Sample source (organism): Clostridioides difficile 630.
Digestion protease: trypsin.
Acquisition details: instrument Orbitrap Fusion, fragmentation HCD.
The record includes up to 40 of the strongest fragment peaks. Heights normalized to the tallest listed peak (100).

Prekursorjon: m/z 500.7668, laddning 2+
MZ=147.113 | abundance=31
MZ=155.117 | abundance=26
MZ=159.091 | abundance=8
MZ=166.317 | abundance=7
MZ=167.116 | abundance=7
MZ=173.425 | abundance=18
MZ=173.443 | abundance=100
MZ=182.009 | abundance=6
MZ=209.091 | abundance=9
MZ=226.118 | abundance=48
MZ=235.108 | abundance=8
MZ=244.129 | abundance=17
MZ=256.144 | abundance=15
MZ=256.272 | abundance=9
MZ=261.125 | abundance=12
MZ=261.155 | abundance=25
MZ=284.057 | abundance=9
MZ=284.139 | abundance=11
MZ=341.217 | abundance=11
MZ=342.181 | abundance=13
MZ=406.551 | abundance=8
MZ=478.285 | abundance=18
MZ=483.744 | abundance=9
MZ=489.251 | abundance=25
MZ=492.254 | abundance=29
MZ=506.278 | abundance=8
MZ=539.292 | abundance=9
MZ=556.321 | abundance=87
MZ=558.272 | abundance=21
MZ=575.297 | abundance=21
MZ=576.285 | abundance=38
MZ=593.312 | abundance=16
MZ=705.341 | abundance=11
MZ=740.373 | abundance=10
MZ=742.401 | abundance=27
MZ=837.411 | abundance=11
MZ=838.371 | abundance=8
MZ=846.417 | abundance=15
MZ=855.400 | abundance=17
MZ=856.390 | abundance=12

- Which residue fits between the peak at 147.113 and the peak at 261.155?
  The observed gap, 114.042, agrees with the residue mass of asparagine (N), 114.043.

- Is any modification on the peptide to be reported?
  Yes. Mods: an acetaldehyde adduct on the N-terminus.

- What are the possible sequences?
  (+26.02)-KGFFSFNK
Probability correct: 0.90

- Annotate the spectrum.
  147.113 y1 | 155.117 b1 | 244.129 y2-NH3 | 261.155 y2 | 342.181 b3-NH3 | 489.251 b4-NH3 | 492.254 precursor-NH3(2+) | 506.278 b4 | 575.297 b5-H2O | 576.285 b5-NH3 | 593.312 b5 | 740.373 b6 | 846.417 y7

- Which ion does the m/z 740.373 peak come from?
  Peak m/z 740.373 -> b6: the first 6 residues (KGFFSF), charge 1+.